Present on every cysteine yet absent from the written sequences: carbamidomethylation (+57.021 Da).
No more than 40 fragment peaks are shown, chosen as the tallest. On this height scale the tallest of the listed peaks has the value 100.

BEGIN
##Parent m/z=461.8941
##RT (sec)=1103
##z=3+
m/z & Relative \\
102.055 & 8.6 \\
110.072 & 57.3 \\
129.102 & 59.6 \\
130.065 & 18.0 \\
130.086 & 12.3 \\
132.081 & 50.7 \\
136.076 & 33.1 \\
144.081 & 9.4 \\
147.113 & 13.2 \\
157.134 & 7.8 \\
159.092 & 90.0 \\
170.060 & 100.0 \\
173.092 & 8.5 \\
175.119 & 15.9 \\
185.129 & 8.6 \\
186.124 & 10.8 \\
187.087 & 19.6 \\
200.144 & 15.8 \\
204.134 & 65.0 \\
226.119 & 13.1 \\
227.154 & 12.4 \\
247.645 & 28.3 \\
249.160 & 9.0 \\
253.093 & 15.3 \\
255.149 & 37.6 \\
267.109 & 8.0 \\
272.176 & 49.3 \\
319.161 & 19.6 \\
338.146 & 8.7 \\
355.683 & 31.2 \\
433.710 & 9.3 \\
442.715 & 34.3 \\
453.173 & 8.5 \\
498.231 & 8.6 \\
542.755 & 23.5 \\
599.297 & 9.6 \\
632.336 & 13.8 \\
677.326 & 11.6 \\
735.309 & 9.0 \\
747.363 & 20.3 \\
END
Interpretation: WIAEHDANKDGK [0.99]
Mods: none
Molecular formula: C60H90N18O20
Theoretical neutral mass: 1382.6579 Da
Error: +1.9 ppm
Bond coverage: 8 of 11
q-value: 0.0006
Precursor neutral mass: 1382.660 Da
Fragment annotation: 102.055 is E immonium; 110.072 is H immonium; 129.102 is y1-H2O; 130.086 is y1-NH3; 147.113 is y1; 157.134 is int. IA-CO; 159.092 is W immonium; 185.129 is int. IA; 186.124 is y2-H2O; 204.134 is y2; 253.093 is int. HD; 267.109 is int. EH; 272.176 is a2; 319.161 is y3; 338.146 is int. AEH; 433.710 is y8-H2O^2; 442.715 is y8^2; 453.173 is int. AEHD; 498.231 is y9-H2O^2; 542.755 is y10^2; 599.297 is y11^2; 632.336 is y6; 747.363 is y7

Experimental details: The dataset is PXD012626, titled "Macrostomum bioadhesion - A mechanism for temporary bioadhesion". Sample organism: Macrostomum lignano. Experimental condition: strain: DV1. The digesting enzyme was trypsin. Run on Q Exactive, fragmented with HCD.